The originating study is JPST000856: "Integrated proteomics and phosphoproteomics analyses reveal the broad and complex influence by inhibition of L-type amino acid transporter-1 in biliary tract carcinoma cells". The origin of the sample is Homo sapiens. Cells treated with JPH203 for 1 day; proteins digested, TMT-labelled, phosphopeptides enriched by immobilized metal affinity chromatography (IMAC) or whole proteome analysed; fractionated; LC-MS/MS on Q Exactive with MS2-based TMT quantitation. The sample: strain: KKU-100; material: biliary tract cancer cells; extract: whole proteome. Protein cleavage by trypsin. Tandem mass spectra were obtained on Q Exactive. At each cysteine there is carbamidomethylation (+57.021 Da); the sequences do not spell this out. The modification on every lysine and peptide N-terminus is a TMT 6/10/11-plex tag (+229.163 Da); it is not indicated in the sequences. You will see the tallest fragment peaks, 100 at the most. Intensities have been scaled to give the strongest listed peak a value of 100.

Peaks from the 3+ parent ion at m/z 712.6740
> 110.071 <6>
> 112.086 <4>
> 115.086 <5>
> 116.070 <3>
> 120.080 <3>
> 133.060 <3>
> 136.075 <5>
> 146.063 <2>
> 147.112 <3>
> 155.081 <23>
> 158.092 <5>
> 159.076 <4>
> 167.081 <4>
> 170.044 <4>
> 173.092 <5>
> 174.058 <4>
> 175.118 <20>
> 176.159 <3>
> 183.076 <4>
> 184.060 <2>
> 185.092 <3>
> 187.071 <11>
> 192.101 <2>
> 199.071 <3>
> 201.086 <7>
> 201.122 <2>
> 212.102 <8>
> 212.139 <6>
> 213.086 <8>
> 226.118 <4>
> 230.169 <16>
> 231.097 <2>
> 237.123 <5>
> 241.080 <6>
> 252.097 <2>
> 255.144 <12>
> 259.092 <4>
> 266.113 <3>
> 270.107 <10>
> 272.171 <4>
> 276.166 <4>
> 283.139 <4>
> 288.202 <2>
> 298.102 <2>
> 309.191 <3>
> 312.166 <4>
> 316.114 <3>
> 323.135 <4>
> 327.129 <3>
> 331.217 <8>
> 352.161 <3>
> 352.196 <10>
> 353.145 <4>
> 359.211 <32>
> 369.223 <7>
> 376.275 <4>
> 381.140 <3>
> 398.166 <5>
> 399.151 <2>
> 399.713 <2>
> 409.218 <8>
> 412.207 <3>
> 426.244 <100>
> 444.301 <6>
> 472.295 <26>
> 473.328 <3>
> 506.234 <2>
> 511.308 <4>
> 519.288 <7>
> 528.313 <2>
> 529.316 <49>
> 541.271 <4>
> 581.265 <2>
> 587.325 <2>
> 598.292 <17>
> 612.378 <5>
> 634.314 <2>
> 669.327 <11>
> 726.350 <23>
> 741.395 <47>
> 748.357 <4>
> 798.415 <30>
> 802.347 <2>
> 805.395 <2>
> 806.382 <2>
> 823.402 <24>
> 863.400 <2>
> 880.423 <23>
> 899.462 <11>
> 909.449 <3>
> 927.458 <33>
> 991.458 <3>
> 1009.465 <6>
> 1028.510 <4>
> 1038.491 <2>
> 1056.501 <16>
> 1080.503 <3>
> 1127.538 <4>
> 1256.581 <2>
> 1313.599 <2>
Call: ELGPDGEEAEGPGAGDGPPR - high, 99%
Mods: only the fixed ones
Formula: C86[13C]4H139N24[15N]O35
Monoisotopic mass: 2134.9970 Da
Error: +1.5 ppm
Cleavages seen: 18 of 19
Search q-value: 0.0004
Protein's organism: Homo sapiens
Precursor neutral mass: 2135.000 Da
Residues the ladder does not order: P4-D5
Interpreted peaks:
112.086 imm R-NH3
155.081 internal GP
158.092 y1-NH3
159.076 internal GE-CO
173.092 internal EA-CO
175.118 y1
183.076 internal EA-H2O
185.092 internal PD-CO
187.071 internal GE
201.086 internal EA
212.102 internal GPG
213.086 internal PD
226.118 internal PGA
230.169 whole tag
231.097 internal EE-CO
241.080 internal EE-H2O
255.144 y2-NH3
259.092 internal EE
270.107 internal GPD
272.171 y2
283.139 internal GPGA
298.102 internal GEE-H2O
316.114 internal GEE
327.129 internal GPDG
331.217 a1
352.196 y3-NH3
359.211 b1
369.223 y3
398.166 internal PGAGD
399.151 internal PDGE
409.218 y4-NH3
412.207 y9++
426.244 y4
444.301 a2
472.295 b2
511.308 b3-H2O
529.316 b3
541.271 y5
581.265 y6-NH3
598.292 y6
669.327 y7
726.350 y8
741.395 b5
798.415 b6
805.395 y9-H2O
806.382 y9-NH3
823.402 y9
863.400 y10-NH3
880.423 y10
899.462 a7
909.449 b7-H2O
927.458 b7
991.458 y11-H2O
1009.465 y11
1028.510 a8
1038.491 b8-H2O
1056.501 b8
1080.503 y12
1127.538 b9
1256.581 b10
1313.599 b11